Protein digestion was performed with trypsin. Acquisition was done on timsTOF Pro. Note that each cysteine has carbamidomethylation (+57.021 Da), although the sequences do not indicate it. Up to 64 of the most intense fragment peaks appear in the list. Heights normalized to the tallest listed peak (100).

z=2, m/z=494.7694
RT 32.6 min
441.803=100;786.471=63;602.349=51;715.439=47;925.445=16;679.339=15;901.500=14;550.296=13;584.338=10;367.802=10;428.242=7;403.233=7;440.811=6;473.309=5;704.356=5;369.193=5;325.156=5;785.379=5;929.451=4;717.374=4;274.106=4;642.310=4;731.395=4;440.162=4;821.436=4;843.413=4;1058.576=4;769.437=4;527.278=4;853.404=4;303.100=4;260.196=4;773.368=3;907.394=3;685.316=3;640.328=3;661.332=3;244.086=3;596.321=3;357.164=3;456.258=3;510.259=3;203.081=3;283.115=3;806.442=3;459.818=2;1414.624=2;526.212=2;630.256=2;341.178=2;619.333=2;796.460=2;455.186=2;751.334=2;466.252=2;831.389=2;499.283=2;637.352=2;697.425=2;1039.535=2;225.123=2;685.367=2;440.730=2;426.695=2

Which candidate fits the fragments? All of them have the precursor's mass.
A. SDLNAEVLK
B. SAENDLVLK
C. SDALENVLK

Choose C, SDALENVLK. Matched b and y ions by option: 3 for A, 2 for B and 7 for C.

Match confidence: 99%
Ions assigned:
y2 260.196
b3 274.106
y4 473.309
y5-H2O 584.338
y5 602.349
y6-H2O 697.425
y6 715.439
y7-NH3 769.437
y7 786.471
y8 901.500